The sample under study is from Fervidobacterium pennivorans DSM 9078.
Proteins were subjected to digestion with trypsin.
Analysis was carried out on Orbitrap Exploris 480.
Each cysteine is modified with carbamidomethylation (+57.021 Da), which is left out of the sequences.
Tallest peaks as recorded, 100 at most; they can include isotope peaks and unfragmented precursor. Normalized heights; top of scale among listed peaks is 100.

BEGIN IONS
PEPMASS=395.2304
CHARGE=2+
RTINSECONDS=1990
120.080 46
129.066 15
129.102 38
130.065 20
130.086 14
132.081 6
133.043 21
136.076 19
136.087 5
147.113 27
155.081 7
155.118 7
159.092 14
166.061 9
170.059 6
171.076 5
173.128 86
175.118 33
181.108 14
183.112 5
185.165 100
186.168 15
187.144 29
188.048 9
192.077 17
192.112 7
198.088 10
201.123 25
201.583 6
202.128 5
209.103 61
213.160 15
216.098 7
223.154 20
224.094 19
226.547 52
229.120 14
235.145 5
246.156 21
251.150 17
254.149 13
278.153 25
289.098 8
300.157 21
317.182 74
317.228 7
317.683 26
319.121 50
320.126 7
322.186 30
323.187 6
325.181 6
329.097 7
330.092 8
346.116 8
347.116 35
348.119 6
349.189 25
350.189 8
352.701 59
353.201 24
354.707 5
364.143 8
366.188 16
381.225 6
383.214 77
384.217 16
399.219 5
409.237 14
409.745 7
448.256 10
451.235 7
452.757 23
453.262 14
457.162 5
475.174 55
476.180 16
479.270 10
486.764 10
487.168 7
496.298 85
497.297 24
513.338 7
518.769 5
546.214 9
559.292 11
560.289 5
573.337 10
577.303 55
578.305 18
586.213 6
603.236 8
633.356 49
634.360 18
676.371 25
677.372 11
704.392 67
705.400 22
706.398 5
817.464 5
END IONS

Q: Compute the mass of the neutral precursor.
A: Neutral mass: 788.446 Da; formula: (m/z − 1.00728) × 2.

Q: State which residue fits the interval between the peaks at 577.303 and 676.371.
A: That is a gap of 99.068, so it matches valine (V) (residue mass 99.068).

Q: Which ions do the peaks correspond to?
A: y(1) (147.113), y(2) (278.153), y(3) (349.189), y(4) (448.256), y(5) (577.303), y(6) (676.371), b(2) (213.160), y(1)-18 (129.102), y(1)-17 (130.086), y(5)-18 (559.292), a(2) (185.165), a(2)+i (186.168), y(3)+i (350.189), y(5)+i (578.305), y(6)+i (677.372)

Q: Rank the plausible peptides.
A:
1. LVEVAMK (0.99)

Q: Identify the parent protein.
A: Rad50/SbcC-type AAA domain-containing protein (Ferpe_1043, H9UCA7), residues 435 to 441.

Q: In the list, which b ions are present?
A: b2.